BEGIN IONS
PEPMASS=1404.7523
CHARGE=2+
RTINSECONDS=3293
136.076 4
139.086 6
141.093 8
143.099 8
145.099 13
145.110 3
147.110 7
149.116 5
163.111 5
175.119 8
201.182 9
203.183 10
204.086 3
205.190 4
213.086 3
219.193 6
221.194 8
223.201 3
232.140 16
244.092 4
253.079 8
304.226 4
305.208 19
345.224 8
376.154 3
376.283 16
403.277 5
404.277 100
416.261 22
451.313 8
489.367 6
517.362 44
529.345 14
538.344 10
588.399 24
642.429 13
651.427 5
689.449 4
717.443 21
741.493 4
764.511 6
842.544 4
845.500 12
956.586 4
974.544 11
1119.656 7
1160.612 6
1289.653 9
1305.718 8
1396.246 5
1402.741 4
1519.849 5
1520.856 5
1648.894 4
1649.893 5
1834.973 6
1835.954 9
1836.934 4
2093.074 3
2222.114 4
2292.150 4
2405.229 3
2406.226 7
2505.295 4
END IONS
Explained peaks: 404.28 is b1, 517.36 is b2, 588.40 is b3, 416.26 is y4, 717.44 is b4, 376.28 is a1, 232.14 is y2, 529.35 is y5, 642.43 is y6, 845.50 is b5, 974.54 is b6, 1289.65 is b9, 345.22 is y3, 175.12 is y1, 1305.72 is y12, 2406.23 is y22 13C, 1119.66 is y10, 489.37 is a2, 1160.61 is b8, 1834.97 is y17, 1396.25 is parent-NH3(2+), 1520.86 is y14 13C, 1519.85 is y14, 1649.89 is y15 13C, 1402.74 is b10, 741.49 is y7, 1648.89 is y15, 956.59 is y9, 842.54 is y8, 689.45 is a4, 136.08 is imm. Y, 2292.15 is y21, 2405.23 is y22
Top hit: (itraq8)-VIAEQEGEEITGEYNTVIIAIGR
Estimated confidence: near certain
Modifications: an iTRAQ 8-plex tag on the N-terminus; Molecular formula: C116[13C]7H202N31[15N]O42; Precursor mass error: +1.5 ppm; Share of listed intensity explained: 68%; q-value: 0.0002; From protein: thioredoxin-disulfide reductase (NADPH) (C7M84_005499, A0A3R7N326); Protein positions: 369-391; Taxon: Penaeus vannamei; Measured neutral mass: 2807.490 Da; Stretches of unproven order: G7-E8, G12-E13

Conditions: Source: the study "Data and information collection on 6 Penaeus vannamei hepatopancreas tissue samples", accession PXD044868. Organism of origin: Penaeus vannamei. Recorded for this sample: material: hepatopancreas; treatment: white spot syndrome virus infection; time: 12 h post infection. The digest was prepared with trypsin. Measured on Q Exactive HF.